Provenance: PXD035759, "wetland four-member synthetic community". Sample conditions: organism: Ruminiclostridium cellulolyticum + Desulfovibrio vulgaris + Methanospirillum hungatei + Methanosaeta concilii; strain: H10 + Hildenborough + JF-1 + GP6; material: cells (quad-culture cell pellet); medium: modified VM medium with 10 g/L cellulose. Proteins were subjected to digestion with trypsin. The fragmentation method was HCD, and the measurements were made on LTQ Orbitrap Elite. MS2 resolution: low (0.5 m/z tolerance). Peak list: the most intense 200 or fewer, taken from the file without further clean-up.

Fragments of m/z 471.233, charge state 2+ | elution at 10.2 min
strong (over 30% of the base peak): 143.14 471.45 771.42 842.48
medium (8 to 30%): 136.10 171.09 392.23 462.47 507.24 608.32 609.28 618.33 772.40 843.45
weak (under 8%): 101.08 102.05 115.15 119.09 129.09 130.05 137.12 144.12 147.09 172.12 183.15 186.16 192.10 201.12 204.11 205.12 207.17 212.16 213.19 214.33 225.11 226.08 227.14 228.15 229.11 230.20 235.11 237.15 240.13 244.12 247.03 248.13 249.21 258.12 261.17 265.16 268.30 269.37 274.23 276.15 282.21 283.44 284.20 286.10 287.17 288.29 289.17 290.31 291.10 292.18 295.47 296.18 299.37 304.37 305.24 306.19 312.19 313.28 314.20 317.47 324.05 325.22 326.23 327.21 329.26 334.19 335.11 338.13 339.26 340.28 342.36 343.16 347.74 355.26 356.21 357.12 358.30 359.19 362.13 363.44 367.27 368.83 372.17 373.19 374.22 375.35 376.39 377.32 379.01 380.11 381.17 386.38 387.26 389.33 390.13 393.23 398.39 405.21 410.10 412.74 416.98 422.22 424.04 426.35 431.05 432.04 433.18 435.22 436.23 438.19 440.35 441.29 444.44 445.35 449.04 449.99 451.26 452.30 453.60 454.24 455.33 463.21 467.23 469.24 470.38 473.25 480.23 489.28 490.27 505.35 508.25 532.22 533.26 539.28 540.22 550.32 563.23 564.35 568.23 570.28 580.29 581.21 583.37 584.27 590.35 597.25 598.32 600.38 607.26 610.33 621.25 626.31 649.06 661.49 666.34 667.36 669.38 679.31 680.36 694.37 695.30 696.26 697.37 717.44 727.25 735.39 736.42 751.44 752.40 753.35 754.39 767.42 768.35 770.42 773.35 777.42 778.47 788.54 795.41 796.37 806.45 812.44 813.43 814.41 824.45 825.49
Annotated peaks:
129.09,y1-H2O
136.10,imm. Y
143.14,a2
147.09,y1
171.09,b2
204.11,y2
305.24,y3
374.22,y4-H2O
386.38,y7++
392.23,y4
393.23,y4 13C
462.47,precursor-H2O++
489.28,y5-H2O
490.27,y5-H2O 13C
507.24,y5
508.25,y5 13C
550.32,b5
590.35,y6-H2O
608.32,y6
609.28,y6 13C
753.35,y7-H2O
754.39,y7-H2O 13C
771.42,y7
772.40,y7 13C
795.41,b8
796.37,b8 13C
824.45,y8-H2O
825.49,y8-H2O 13C
842.48,y8
843.45,y8 13C
Likeliest peptide: VAYTDSTGK (confidence 99%)
Modified residues: none
Monoisotopic mass: 940.4502 Da
Bonds covered: 8 of 8
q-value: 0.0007
Protein match: Uncharacterized protein (Ccel_2789, B8I7L6)
Protein's organism: Ruminiclostridium cellulolyticum
Neutral mass: 940.451 Da
Cleavage: one end was not made by the enzyme